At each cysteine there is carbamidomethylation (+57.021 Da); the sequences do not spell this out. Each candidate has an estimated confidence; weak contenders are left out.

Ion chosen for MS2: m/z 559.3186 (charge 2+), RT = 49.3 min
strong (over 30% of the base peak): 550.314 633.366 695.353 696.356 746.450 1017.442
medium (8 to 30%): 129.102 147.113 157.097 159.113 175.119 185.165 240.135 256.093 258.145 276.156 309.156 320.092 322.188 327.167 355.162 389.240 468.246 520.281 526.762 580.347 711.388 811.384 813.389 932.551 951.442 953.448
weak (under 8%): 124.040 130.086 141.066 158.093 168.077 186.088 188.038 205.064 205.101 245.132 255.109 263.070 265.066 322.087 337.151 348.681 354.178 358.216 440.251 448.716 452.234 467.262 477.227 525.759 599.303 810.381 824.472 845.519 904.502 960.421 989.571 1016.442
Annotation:
y1 +K 147.11
y2 +E 276.16
y3 +I 389.24
y4 +M 520.28
y5 +L 633.37
y6 +I 746.45
y7 +V 845.52
y8 +S 932.55
y9 +G 989.57
b2 +QG 186.09
y1-H2O 129.10
y1-NH3 130.09
y2-H2O 258.15
b2-H2O 168.08
b3-H2O 255.11
b3-NH3 256.09
b4-H2O 354.18
b4-NH3 355.16
b5-H2O 467.26
b5-NH3 468.25
b6-H2O 580.35
b7-H2O 711.39
b8-H2O 824.47
a2 158.09
precursor-H2O(2+) 550.31
internal LM 245.13
internal ILM 358.22
Proposed sequence: QGSVILMIEK
Certainty: 0.99
Other possibilities: -
Molecular formula: C49H88N12O15S
Mass error: +1.2 ppm
Order not fixed by the main ion series: none

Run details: Species in the dataset: Sulfurospirillum multivorans and Sulfurospirillum cavolei NBRC 109482. Sample details: material: cells; extract: crude extract, short SDS gel cleanup. Digestion: trypsin. MS/MS on Orbitrap Fusion, fragmentation by HCD.